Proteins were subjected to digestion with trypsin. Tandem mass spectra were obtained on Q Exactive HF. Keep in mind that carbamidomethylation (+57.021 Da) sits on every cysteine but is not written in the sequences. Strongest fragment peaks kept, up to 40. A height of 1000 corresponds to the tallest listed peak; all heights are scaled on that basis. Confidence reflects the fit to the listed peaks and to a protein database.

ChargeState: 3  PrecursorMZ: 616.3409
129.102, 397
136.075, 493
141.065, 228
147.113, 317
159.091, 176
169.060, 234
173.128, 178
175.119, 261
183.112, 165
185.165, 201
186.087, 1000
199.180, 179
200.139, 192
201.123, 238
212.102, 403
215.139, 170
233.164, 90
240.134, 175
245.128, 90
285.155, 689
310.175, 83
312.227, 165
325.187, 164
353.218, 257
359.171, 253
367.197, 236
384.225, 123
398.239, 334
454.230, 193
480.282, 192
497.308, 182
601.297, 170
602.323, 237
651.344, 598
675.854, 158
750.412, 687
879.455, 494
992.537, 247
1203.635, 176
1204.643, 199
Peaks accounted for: 147.113: y1 +K, 310.175: y2 +Y, 367.197: y3 +G, 480.282: y4 +I, 651.344: y6 +GN, 750.412: y7 +V, 879.455: y8 +E, 992.537: y9 +L, 1203.635: y11 +PN, 602.323: y11++, 675.854: y12++ +F, 186.087: b2 +AN, 285.155: b3 +V, 398.239: b4 +L, 497.308: b5 +V, 129.102: y1-H2O, 169.060: b2-NH3, 212.102: int(PN), 245.128: int(FP), 312.227: int(VLV), 325.187: int(PNL), 359.171: int(FPN), 384.225: int(VGNI), 454.230: int(PNLE), 136.075: Imm-Y, 1204.643: y11 isotope
Rank 1: ANVLVFPNLEVGNIGYK
Conf.: 99%
Lower-ranked matches: none in contention
PTMs: none | Monoisotopic mass: 1845.9989 Da | Bonds covered: 13 of 16 | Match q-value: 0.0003 | Measured neutral mass: 1846.001 Da